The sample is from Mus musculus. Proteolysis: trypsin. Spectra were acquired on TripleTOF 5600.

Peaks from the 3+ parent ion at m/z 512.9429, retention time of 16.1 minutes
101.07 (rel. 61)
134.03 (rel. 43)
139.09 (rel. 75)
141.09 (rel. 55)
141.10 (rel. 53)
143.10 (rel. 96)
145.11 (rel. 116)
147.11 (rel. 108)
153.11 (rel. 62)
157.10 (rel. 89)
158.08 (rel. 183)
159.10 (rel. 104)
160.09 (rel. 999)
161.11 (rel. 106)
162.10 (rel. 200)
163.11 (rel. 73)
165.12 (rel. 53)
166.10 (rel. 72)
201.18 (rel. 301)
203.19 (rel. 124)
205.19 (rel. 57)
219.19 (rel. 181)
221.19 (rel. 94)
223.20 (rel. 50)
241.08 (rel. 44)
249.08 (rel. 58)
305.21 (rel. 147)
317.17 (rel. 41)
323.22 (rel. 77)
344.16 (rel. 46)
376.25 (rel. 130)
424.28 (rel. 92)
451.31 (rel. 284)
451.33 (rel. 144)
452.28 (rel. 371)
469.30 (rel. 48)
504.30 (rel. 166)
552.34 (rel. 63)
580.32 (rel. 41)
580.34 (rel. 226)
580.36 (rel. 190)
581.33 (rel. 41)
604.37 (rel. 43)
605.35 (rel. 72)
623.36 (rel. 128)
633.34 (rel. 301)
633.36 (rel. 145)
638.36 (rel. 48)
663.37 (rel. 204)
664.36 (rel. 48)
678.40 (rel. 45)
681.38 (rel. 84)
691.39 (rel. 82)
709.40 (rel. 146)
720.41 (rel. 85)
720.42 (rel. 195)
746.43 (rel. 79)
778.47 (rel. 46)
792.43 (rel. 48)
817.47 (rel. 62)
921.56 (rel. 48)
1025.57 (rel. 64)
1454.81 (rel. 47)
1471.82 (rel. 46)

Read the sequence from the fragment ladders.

At charge 3+, a precursor m/z of 512.9429 gives a neutral mass of 1535.807 Da.

y series, read from the C-terminus, beginning at water plus a proton (19.018):
y1 451.31: +432.29 = K(+304.21)
y2 580.36: +129.05 = E
y3 709.40: +129.04 = E
Last y ion to MH+: 827.41 = unidentified residues

b series from the N-terminal end, starting value H+ (1.007):
b1 452.28: +451.27 = F with the terminal +304.21
b2 580.34: +128.06 = Q
b3 681.38: +101.04 = T

The complement of y 709.40 lies 147.04 from b 681.38: M(+15.99)

The peptide that matches is (+304.21)-FQTM(+15.99)EEK(+304.21), with a calculated mass of 1535.812 Da.

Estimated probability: 99%
Ion assignments: y1 +K(+304.21) = 451.31, y2 +E = 580.36, y3 +E = 709.40, b1 +(+304.21)-F = 452.28, b2 +Q = 580.34, b3 +T = 681.38, y3-H2O = 691.39, b3-H2O = 663.37, b3-NH3 = 664.36, a1 = 424.28, a2 = 552.34, cleaved tag = 305.21